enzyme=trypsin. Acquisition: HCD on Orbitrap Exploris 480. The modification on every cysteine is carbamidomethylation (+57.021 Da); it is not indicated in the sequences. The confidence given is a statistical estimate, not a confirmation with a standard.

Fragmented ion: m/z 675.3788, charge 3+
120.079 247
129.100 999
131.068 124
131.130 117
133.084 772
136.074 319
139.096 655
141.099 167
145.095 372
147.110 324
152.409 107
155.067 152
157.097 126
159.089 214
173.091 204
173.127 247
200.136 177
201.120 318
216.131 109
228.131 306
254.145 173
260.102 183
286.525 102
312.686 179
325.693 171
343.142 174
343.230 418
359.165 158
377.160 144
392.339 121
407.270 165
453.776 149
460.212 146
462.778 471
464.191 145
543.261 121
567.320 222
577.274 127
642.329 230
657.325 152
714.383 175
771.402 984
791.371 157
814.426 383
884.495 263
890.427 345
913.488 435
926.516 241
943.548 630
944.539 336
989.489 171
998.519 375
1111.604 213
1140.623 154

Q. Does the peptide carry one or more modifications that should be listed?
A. Negative.

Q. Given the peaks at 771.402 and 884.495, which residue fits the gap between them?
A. The gap equals 113.093 and corresponds to leucine or isoleucine (L/I), which has a residue mass of 113.084.

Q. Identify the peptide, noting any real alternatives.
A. ATVDGKELVLNLGFSHPVK, 99%

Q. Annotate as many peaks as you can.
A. y(1) at 147.11, y(3) at 343.23, y(5) at 567.32, y(6) at 714.38, y(7) at 771.40, y(8) at 884.50, y(9) at 998.52, y(10) at 1111.60, y(17)++ at 926.52, b(2) at 173.09, b(8) at 814.43, b(9) at 913.49, b(11) at 1140.62, y(1)-H2O at 129.10, b(3)-H2O at 254.15, a(2) at 145.10, imm(F) at 120.08

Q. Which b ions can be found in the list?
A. b2, b8, b9 and b11.

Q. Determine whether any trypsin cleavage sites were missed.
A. Missed cleavage count: 1; located after K6.

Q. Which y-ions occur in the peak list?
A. y1, y3, y5, y6, y7, y8, y9, y10 and y17.

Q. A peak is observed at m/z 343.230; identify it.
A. Ion y(3) is the peak at m/z 343.230: the last 3 residues (PVK), charge 1+.